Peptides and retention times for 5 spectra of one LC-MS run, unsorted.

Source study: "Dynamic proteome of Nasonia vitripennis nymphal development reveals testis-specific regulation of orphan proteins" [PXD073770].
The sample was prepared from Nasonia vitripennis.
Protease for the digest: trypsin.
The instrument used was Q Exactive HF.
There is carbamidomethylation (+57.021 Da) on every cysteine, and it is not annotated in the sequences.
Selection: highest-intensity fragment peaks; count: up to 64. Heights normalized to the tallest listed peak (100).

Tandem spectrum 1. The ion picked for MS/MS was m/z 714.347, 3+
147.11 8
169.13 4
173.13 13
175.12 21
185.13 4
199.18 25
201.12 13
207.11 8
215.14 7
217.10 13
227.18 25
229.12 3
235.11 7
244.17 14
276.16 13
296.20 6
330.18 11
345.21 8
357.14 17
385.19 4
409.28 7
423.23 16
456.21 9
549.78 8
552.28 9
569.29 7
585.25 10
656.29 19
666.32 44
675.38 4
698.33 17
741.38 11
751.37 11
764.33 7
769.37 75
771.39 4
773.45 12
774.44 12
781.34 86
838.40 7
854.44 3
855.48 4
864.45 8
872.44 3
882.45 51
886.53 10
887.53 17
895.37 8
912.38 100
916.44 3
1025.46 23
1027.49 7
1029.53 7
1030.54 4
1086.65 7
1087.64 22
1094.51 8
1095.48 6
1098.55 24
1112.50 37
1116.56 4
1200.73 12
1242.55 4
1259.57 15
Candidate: LPSGDVEAIFSLMDNEFTR
Estimated confidence: 98%
Annotated peaks:
147.11 8 unassigned
169.13 4 unassigned
173.13 13 int(SL-CO)
175.12 21 y_1
185.13 4 int(AI)
199.18 25 unassigned
201.12 13 int(SL)
207.11 8 int(FS-CO)
215.14 7 unassigned
217.10 13 int(FS-H2O)
227.18 25 unassigned
229.12 3 int(VE)
235.11 7 int(FS)
244.17 14 unassigned
276.16 13 y_2
296.20 6 unassigned
330.18 11 unassigned
345.21 8 unassigned
357.14 17 int(PSGD)
385.19 4 unassigned
409.28 7 unassigned
423.23 16 y_3
456.21 9 int(PSGDV)
549.78 8 unassigned
552.28 9 y_4
569.29 7 b_6
585.25 10 int(PSGDVE)
656.29 19 unassigned
666.32 44 y_5
675.38 4 unassigned
698.33 17 b_7
741.38 11 a_8
751.37 11 b_8-H2O
764.33 7 y_6-NH3
769.37 75 b_8
771.39 4 unassigned
773.45 12 unassigned
774.44 12 unassigned
781.34 86 y_6
838.40 7 unassigned
854.44 3 unassigned
855.48 4 unassigned
864.45 8 b_9-H2O
872.44 3 unassigned
882.45 51 b_9
886.53 10 unassigned
887.53 17 unassigned
895.37 8 y_7-NH3
912.38 100 y_7
916.44 3 unassigned
1025.46 23 y_8
1027.49 7 unassigned
1029.53 7 b_10
1030.54 4 unassigned
1086.65 7 unassigned
1087.64 22 unassigned
1094.51 8 unassigned
1095.48 6 y_9-NH3
1098.55 24 b_11-H2O
1112.50 37 y_9
1116.56 4 b_11
1200.73 12 unassigned
1242.55 4 y_10-NH3
1259.57 15 y_10
RT (min): 90.2

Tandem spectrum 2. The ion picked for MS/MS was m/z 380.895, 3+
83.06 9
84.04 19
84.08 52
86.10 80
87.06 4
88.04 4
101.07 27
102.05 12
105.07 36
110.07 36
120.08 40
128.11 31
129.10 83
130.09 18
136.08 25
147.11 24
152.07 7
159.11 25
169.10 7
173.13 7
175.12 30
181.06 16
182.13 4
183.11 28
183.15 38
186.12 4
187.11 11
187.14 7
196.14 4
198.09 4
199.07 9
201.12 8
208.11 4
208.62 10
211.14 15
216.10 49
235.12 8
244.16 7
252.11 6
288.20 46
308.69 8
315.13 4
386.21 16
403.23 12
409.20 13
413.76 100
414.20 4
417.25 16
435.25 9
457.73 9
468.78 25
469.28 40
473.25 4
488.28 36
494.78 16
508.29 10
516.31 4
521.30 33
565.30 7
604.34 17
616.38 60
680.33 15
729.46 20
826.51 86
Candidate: VSQPIKAELR
Estimated confidence: 99%
Annotated peaks:
83.06 9 unassigned
84.04 19 immonium E-H2O
84.08 52 immonium K-NH3
86.10 80 immonium L/I
87.06 4 unassigned
88.04 4 unassigned
101.07 27 immonium Q
102.05 12 immonium E
105.07 36 unassigned
110.07 36 unassigned
120.08 40 unassigned
128.11 31 unassigned
129.10 83 unassigned
130.09 18 unassigned
136.08 25 unassigned
147.11 24 unassigned
152.07 7 unassigned
159.11 25 a_2
169.10 7 b_2-H2O
173.13 7 unassigned
175.12 30 y_1
181.06 16 unassigned
182.13 4 unassigned
183.11 28 unassigned
183.15 38 int(PI-CO)
186.12 4 unassigned
187.11 11 b_2
187.14 7 unassigned
196.14 4 unassigned
198.09 4 int(SQ-H2O)
199.07 9 unassigned
201.12 8 unassigned
208.11 4 unassigned
208.62 10 unassigned
211.14 15 int(PI)
216.10 49 int(SQ)
235.12 8 unassigned
244.16 7 unassigned
252.11 6 unassigned
288.20 46 y_2
308.69 8 y_5++
315.13 4 unassigned
386.21 16 unassigned
403.23 12 unassigned
409.20 13 unassigned
413.76 100 y_7++
414.20 4 unassigned
417.25 16 y_3
435.25 9 unassigned
457.73 9 unassigned
468.78 25 y_8-H2O++
469.28 40 y_8-NH3++
473.25 4 unassigned
488.28 36 y_4
494.78 16 unassigned
508.29 10 unassigned
516.31 4 unassigned
521.30 33 y_9++
565.30 7 unassigned
604.34 17 unassigned
616.38 60 y_5
680.33 15 unassigned
729.46 20 y_6
826.51 86 y_7
RT (min): 25.6

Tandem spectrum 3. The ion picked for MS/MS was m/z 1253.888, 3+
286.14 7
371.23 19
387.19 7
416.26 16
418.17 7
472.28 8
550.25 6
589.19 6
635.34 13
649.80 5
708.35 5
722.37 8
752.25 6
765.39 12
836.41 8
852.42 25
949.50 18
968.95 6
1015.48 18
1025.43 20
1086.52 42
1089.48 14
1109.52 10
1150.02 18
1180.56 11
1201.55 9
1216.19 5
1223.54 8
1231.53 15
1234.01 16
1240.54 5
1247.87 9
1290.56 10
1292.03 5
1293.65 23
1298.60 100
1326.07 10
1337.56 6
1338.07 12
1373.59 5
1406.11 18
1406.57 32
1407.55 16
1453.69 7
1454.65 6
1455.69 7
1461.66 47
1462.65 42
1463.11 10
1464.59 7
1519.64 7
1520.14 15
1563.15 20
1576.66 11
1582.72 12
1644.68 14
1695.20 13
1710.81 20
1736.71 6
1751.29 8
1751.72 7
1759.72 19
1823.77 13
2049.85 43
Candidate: LKETYSNLCALCEKPESCDYPDAYSGYEGALR
Estimated confidence: 99%
Annotated peaks:
286.14 7 unassigned
371.23 19 b_3
387.19 7 unassigned
416.26 16 y_4
418.17 7 int(CEK)
472.28 8 b_4
550.25 6 unassigned
589.19 6 int(PESCD)
635.34 13 b_5
649.80 5 y_12++
708.35 5 unassigned
722.37 8 b_6
752.25 6 unassigned
765.39 12 y_7
836.41 8 b_7
852.42 25 y_8
949.50 18 b_8
968.95 6 b_16++
1015.48 18 y_9
1025.43 20 y_18++
1086.52 42 y_10
1089.48 14 y_19++
1109.52 10 b_9
1150.02 18 b_19++
1180.56 11 b_10
1201.55 9 y_11
1216.19 5 y_31+++
1223.54 8 unassigned
1231.53 15 b_20++
1234.01 16 y_21++
1240.54 5 unassigned
1247.87 9 prec-H2O+++
1290.56 10 y_22++
1292.03 5 unassigned
1293.65 23 b_11
1298.60 100 y_12
1326.07 10 y_23++
1337.56 6 b_22++
1338.07 12 b_22++ M+1
1373.59 5 unassigned
1406.11 18 y_24++
1406.57 32 unassigned
1407.55 16 unassigned
1453.69 7 b_12
1454.65 6 b_24++
1455.69 7 unassigned
1461.66 47 y_13
1462.65 42 y_25++
1463.11 10 unassigned
1464.59 7 unassigned
1519.64 7 y_26++
1520.14 15 y_26++ M+1
1563.15 20 y_27++
1576.66 11 y_14
1582.72 12 b_13
1644.68 14 y_28++
1695.20 13 y_29++
1710.81 20 b_14
1736.71 6 y_15
1751.29 8 unassigned
1751.72 7 unassigned
1759.72 19 y_30++
1823.77 13 y_16
2049.85 43 y_18
RT (min): 64.0

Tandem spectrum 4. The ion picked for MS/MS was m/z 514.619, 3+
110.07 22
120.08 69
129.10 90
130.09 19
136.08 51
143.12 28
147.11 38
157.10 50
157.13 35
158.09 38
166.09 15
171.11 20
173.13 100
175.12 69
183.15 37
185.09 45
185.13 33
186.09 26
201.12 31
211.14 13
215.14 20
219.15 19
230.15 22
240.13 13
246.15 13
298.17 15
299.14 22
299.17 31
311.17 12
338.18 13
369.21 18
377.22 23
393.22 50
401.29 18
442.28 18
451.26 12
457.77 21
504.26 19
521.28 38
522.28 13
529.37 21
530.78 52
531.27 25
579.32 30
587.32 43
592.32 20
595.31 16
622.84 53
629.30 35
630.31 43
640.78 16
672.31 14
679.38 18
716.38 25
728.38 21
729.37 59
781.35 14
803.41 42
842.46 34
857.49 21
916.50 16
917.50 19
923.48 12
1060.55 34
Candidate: SPIALGSLSHQIYR
Estimated confidence: 99%
Annotated peaks:
110.07 22 immonium H
120.08 69 unassigned
129.10 90 unassigned
130.09 19 unassigned
136.08 51 immonium Y
143.12 28 unassigned
147.11 38 unassigned
157.10 50 a_2
157.13 35 unassigned
158.09 38 y_1-NH3
166.09 15 unassigned
171.11 20 unassigned
173.13 100 unassigned
175.12 69 y_1
183.15 37 unassigned
185.09 45 b_2
185.13 33 unassigned
186.09 26 unassigned
201.12 31 unassigned
211.14 13 unassigned
215.14 20 unassigned
219.15 19 unassigned
230.15 22 unassigned
240.13 13 unassigned
246.15 13 unassigned
298.17 15 b_3
299.14 22 unassigned
299.17 31 unassigned
311.17 12 unassigned
338.18 13 y_2
369.21 18 b_4
377.22 23 unassigned
393.22 50 unassigned
401.29 18 unassigned
442.28 18 unassigned
451.26 12 y_3
457.77 21 unassigned
504.26 19 unassigned
521.28 38 unassigned
522.28 13 unassigned
529.37 21 unassigned
530.78 52 y_9++
531.27 25 unassigned
579.32 30 y_4
587.32 43 y_10++
592.32 20 unassigned
595.31 16 unassigned
622.84 53 y_11++
629.30 35 unassigned
630.31 43 unassigned
640.78 16 unassigned
672.31 14 unassigned
679.38 18 y_12++
716.38 25 y_5
728.38 21 unassigned
729.37 59 unassigned
781.35 14 unassigned
803.41 42 y_6
842.46 34 unassigned
857.49 21 unassigned
916.50 16 y_7
917.50 19 unassigned
923.48 12 unassigned
1060.55 34 y_9
RT (min): 55.9

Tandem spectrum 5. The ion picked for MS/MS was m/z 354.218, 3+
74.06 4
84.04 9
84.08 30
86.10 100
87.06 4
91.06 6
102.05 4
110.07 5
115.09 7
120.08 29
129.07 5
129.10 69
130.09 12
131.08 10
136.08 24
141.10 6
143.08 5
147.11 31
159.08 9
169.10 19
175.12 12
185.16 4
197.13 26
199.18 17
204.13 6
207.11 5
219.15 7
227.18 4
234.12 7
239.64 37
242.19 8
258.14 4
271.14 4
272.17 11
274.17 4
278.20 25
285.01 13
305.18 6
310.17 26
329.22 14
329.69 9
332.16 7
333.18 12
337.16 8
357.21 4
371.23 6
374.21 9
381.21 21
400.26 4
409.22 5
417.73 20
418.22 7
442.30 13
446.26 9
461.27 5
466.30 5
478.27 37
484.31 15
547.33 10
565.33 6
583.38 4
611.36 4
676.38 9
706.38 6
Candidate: LLKEVPAYK
Estimated confidence: 99%
Annotated peaks:
74.06 4 y_1++
84.04 9 immonium E-H2O
84.08 30 immonium K-NH3
86.10 100 immonium L/I
87.06 4 unassigned
91.06 6 unassigned
102.05 4 immonium E
110.07 5 unassigned
115.09 7 unassigned
120.08 29 unassigned
129.07 5 unassigned
129.10 69 y_1-H2O
130.09 12 y_1-NH3
131.08 10 unassigned
136.08 24 immonium Y
141.10 6 int(PA-CO)
143.08 5 unassigned
147.11 31 y_1
159.08 9 unassigned
169.10 19 int(PA)
175.12 12 unassigned
185.16 4 unassigned
197.13 26 int(VP)
199.18 17 a_2
204.13 6 unassigned
207.11 5 unassigned
219.15 7 unassigned
227.18 4 b_2
234.12 7 unassigned
239.64 37 y_4++
242.19 8 int(LK)
258.14 4 int(KE)
271.14 4 unassigned
272.17 11 unassigned
274.17 4 unassigned
278.20 25 unassigned
285.01 13 unassigned
305.18 6 unassigned
310.17 26 y_2
329.22 14 unassigned
329.69 9 unassigned
332.16 7 int(PAY)
333.18 12 unassigned
337.16 8 unassigned
357.21 4 int(KEV)
371.23 6 int(LKE)
374.21 9 unassigned
381.21 21 y_3
400.26 4 unassigned
409.22 5 y_7-NH3++
417.73 20 unassigned
418.22 7 unassigned
442.30 13 unassigned
446.26 9 unassigned
461.27 5 unassigned
466.30 5 b_4-H2O
478.27 37 y_4
484.31 15 b_4
547.33 10 unassigned
565.33 6 unassigned
583.38 4 b_5
611.36 4 unassigned
676.38 9 unassigned
706.38 6 y_6
RT (min): 29.9